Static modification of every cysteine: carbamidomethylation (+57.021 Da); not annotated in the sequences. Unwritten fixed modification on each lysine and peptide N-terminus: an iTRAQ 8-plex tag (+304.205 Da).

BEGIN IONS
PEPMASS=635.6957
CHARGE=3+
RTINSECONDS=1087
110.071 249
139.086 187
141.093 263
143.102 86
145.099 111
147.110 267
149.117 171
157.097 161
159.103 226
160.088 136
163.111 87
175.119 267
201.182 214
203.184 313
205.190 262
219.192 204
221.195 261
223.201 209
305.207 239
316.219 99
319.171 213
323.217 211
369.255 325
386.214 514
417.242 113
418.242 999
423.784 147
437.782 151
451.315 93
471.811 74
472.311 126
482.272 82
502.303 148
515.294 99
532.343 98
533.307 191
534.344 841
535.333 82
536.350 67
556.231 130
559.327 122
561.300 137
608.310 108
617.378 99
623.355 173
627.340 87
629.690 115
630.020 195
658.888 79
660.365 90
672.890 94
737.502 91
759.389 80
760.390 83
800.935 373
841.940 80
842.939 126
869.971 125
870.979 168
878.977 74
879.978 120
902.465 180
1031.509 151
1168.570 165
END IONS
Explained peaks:
m/z 369.255: b1++
m/z 175.119: y1
m/z 110.071: immonium H
m/z 319.171: y3
m/z 630.020: precursor-NH3+++
m/z 902.465: y8
m/z 623.355: b5++
m/z 1168.570: y10
m/z 1031.509: y9
m/z 437.782: b2++
m/z 502.303: b3++
m/z 561.300: y5
m/z 160.088: y3++
m/z 559.327: b4++
m/z 629.690: precursor-H2O+++
m/z 672.890: b6++
m/z 737.502: b1
m/z 660.365: y6
Candidates:
- KHENQVLEGSR (99%)
Modifications: only the fixed ones; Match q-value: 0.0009; Source protein: Apple domain-containing protein (C7M84_021712, A0A3R7PF83); Measured neutral mass: 1904.065 Da; Stretches of unproven order: L7-E8, G9-S10

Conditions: The sample comes from Penaeus vannamei. Sample conditions: material: hepatopancreas; treatment: white spot syndrome virus infection; time: 12 h post infection. Protease for the digest: trypsin. Acquired on Q Exactive HF.